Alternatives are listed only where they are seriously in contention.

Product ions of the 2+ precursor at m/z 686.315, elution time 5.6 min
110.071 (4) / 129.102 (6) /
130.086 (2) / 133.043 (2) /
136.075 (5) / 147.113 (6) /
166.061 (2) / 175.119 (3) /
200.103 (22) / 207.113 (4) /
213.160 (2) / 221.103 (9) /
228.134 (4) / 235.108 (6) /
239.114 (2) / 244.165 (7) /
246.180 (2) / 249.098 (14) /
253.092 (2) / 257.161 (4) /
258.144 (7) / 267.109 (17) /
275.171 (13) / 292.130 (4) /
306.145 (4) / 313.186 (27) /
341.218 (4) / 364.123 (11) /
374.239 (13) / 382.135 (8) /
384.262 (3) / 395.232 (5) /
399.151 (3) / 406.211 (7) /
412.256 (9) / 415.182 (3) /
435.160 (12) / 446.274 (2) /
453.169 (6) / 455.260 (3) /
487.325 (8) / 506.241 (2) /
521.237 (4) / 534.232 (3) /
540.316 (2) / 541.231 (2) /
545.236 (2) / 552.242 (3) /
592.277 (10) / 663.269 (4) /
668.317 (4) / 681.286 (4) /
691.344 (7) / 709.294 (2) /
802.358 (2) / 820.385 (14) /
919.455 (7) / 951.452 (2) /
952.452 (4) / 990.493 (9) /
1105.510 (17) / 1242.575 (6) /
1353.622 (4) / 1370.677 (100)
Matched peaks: {"147.113": "y1 +K", "246.180": "y2 +V", "406.211": "y3 +C(cam)", "521.237": "y4 +D", "592.277": "y5 +A", "691.344": "y6 +V", "820.385": "y7 +E", "919.455": "y8 +V", "990.493": "y9 +A", "1105.510": "y10 +D", "1242.575": "y11 +H", "267.109": "b2 +EH", "382.135": "b3 +D", "453.169": "b4 +A", "552.242": "b5 +V", "681.286": "b6 +E", "129.102": "y1-18", "130.086": "y1-17", "249.098": "b2-18", "364.123": "b3-18", "435.160": "b4-18", "534.232": "b5-18", "663.269": "b6-18", "239.114": "a2", "415.182": "int. DAVE", "110.071": "immonium H", "133.043": "immonium C(cam)"}
Candidates, best first:
1) EHDAVEVADC(cam)VK 0.99
Chemical formula: C56H90N16O22S | Intensity explained: 39% | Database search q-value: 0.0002

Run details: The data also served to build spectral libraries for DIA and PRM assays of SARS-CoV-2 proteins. The sample was digested using trypsin. Source instrument: Orbitrap Fusion Lumos.